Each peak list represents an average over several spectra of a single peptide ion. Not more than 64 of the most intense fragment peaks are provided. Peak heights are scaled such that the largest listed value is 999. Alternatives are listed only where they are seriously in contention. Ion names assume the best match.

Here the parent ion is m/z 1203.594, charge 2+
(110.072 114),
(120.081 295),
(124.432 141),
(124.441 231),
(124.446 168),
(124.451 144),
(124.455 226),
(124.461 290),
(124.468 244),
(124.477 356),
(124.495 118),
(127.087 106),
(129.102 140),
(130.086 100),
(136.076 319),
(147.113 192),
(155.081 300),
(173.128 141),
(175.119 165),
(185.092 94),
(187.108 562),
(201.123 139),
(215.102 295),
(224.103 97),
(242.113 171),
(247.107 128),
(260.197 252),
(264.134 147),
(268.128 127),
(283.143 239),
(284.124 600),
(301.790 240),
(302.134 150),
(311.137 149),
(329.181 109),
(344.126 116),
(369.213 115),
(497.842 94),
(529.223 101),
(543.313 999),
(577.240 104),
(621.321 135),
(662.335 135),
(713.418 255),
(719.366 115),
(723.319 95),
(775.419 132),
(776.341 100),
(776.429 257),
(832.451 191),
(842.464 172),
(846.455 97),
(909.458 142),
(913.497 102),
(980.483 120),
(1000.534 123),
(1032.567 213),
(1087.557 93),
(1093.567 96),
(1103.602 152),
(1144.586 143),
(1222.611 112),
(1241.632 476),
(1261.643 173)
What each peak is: y1-H2O = 129.102, y1-NH3 = 130.086, y1 = 147.113, a2 = 187.108, b2 = 215.102, PGS-H2O internal = 224.103, PGS internal = 242.113, y2 = 260.197, b3-H2O = 284.124, b3 = 302.134, SLQ internal = 329.181, PGSSAE internal = 529.223, y5 = 543.313, y13(2+) = 621.321, y7 = 713.418, y8 = 842.464, y9 = 913.497, y10 = 1000.534, y11 = 1087.557, y12 = 1144.586, y13 = 1241.632
Match: DVSLQGST[+79.9663]LALPGSSAEGLPGEIK 0.70 / DVSLQGS[+79.9663]TLALPGSSAEGLPGEIK 0.25
The site of the modification is ambiguous.
From protein: Regulatory ATPase RavA (ravA, P31473) | Position in protein: 424-447

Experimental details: The sample was prepared from Escherichia coli. Dissociation method: HCD.